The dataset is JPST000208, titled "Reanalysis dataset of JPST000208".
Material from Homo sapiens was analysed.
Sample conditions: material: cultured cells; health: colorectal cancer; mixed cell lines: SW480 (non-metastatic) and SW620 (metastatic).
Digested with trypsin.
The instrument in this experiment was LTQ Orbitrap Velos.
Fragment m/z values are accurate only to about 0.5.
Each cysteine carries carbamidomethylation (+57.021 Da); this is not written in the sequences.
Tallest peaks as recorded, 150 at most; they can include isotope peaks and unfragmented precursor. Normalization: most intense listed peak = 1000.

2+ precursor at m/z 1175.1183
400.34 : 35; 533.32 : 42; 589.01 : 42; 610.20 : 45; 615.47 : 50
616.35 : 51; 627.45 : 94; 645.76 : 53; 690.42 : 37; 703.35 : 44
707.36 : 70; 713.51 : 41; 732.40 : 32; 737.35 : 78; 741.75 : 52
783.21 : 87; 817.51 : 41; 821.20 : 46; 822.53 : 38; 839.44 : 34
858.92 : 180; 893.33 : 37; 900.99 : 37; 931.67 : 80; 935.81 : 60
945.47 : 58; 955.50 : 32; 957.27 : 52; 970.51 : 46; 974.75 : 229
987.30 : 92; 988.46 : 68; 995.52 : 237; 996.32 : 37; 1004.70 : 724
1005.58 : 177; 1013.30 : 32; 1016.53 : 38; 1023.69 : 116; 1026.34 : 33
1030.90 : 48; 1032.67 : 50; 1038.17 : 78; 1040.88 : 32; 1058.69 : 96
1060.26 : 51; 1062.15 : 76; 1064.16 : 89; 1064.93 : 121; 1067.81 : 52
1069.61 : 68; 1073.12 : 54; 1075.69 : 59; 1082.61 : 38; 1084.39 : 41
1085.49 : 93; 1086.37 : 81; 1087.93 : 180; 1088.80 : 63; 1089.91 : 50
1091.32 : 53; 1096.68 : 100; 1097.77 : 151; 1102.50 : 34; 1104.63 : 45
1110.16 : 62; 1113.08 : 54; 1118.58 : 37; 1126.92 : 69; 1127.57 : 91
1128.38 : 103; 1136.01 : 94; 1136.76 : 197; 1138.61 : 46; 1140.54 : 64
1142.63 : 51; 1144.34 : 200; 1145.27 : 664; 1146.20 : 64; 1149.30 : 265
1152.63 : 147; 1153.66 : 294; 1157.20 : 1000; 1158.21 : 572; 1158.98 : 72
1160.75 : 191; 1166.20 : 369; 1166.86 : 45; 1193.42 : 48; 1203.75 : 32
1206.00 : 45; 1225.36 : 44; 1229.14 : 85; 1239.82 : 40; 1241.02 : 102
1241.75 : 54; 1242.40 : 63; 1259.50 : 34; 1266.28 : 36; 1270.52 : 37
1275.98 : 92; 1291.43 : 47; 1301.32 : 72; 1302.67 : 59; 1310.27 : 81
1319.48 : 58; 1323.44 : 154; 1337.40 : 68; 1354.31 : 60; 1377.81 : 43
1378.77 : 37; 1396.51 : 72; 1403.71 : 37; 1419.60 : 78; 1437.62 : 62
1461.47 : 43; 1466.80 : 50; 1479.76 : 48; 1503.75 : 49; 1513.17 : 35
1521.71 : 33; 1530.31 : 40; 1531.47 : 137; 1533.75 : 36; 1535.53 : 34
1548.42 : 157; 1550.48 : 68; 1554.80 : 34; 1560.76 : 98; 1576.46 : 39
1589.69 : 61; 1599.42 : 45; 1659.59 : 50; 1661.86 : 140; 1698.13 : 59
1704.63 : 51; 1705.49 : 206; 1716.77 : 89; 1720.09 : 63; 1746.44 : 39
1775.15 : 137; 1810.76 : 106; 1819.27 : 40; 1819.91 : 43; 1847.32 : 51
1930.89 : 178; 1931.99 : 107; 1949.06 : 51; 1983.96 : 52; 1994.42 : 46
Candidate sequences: {"IVEKYGYTHLSAGELLRDER": "almost certain, 99%"}
Mods: none; Elemental formula: C104H165N29O33; Calculated monoisotopic mass: 2348.2125 Da; Precursor error: +4.1 ppm; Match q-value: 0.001; Protein's organism: Homo sapiens; Precursor neutral mass: 2348.222 Da
Peak labels: b(5)-NH3+ = 616.35, y(6)-H2O+ = 783.21, y(15)++ = 858.92, y(8)+ = 987.30, y(8)+ 13C = 988.46, y(17)-H2O++ = 995.52, y(17)++ = 1004.70, b(18)++ = 1023.69, y(9)+ = 1058.69, b(19)++ = 1087.93, b(9)+ = 1091.32, y(10)-H2O+ = 1127.57, y(10)-NH3+ = 1128.38, y(10)+ = 1145.27, y(10)+ 13C = 1146.20, p-H2O++ = 1166.20, b(11)+ = 1291.43, b(13)+ = 1419.60, b(14)+ = 1548.42, b(15)+ = 1661.86, y(15)+ = 1716.77, b(17)+ = 1930.89, b(17)+ 13C = 1931.99